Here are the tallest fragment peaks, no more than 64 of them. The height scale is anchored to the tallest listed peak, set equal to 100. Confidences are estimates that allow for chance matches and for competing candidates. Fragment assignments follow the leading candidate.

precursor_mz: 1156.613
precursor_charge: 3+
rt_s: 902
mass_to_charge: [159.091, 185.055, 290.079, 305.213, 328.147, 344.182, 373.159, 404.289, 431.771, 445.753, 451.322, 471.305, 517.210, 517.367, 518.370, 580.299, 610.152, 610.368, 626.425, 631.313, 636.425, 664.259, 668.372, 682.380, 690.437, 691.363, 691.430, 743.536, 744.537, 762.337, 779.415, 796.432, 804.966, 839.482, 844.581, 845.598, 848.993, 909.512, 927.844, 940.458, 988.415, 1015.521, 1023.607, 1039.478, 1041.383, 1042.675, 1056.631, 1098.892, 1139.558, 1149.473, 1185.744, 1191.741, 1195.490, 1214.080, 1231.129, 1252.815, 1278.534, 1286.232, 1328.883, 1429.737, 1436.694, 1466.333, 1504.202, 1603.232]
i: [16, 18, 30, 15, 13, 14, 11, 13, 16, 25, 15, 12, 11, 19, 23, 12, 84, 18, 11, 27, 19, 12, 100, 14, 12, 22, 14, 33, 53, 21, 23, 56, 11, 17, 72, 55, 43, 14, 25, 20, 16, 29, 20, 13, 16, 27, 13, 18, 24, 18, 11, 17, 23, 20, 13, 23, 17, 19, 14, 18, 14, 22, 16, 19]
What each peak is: y1 +K[TMTpro] (451.322) | y3 +GC[Carbamidomethyl] (668.372) | y4 +Q (796.432) | y5 +I (909.512) | b1 +[TMTpro]-V (404.289) | b2 +I (517.367) | b4 +LI (743.536) | b5 +T (844.581) | b7 +PT (1042.675) | b9 +PL (1252.815) | y4-17 (779.415) | imm(W) (159.091) | intact tag (305.213)
Leading candidate: [TMTpro]-VILITPTPLC[Carbamidomethyl]ETAWEEQC[Carbamidomethyl]IIQGC[Carbamidomethyl]K[TMTpro] (90%)
Protein's organism: Homo sapiens | Precursor neutral mass: 3466.817 Da

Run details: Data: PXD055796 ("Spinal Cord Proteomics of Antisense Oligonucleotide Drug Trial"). The sample is from Homo sapiens. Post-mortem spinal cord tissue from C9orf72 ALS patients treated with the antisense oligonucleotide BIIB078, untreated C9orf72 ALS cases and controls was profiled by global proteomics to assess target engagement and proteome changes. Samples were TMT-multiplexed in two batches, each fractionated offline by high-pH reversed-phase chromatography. Sample conditions: run type: fraction series; material: spinal cord tissue; extract: high-pH reversed-phase peptide fraction; fraction: 23. Digested with trypsin. The mass spectrometer used was Orbitrap Astral, with HCD as the fragmentation method.